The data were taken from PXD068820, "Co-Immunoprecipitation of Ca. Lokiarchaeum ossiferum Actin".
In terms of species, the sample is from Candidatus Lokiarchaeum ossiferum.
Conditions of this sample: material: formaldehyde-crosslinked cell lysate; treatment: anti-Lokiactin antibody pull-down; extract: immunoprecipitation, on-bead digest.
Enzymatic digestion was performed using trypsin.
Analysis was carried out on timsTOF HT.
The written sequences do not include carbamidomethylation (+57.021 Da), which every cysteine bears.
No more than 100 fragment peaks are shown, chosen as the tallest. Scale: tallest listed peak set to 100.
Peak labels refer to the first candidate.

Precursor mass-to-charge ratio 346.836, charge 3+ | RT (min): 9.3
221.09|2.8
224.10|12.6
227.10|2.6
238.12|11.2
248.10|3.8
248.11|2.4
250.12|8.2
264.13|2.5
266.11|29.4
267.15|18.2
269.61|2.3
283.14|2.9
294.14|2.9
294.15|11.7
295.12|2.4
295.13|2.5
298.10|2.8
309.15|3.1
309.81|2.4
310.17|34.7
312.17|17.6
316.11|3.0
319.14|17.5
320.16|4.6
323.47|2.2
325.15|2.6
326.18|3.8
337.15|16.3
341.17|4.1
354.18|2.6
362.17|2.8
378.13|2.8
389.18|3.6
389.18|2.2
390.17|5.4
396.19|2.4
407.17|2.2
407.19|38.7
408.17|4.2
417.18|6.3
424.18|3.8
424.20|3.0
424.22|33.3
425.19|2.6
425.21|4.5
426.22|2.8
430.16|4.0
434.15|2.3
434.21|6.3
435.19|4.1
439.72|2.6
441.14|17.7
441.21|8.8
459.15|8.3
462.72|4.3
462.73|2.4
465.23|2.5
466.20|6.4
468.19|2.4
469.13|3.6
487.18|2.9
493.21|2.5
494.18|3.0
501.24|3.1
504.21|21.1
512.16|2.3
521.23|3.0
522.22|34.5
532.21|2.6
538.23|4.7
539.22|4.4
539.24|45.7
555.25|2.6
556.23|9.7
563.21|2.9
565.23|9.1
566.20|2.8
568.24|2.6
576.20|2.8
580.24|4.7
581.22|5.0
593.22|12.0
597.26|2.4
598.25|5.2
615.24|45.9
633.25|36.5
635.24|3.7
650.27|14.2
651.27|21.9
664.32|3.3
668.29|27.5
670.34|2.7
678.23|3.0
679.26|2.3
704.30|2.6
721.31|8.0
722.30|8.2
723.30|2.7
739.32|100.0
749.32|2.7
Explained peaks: 283.14 b3-NH3 | 298.10 int(AED-H2O) | 310.17 y2 | 316.11 int(AED) | 354.18 b4-NH3 | 407.19 y3-NH3 | 424.22 y3 | 425.21 y7-H2O(2+) | 430.16 int(AEDN) | 434.21 y7(2+) | 462.72 y8(2+) | 521.23 y4-H2O | 522.22 y4-NH3 | 539.24 y4 | 597.26 b6-H2O | 650.27 y5-H2O | 668.29 y5 | 721.31 y6-H2O | 739.32 y6
Call: NGKAEDNYK
Estimated confidence: 99%
Theoretical neutral mass: 1037.4778 Da
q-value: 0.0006
Stretches of unproven order: Y8-K9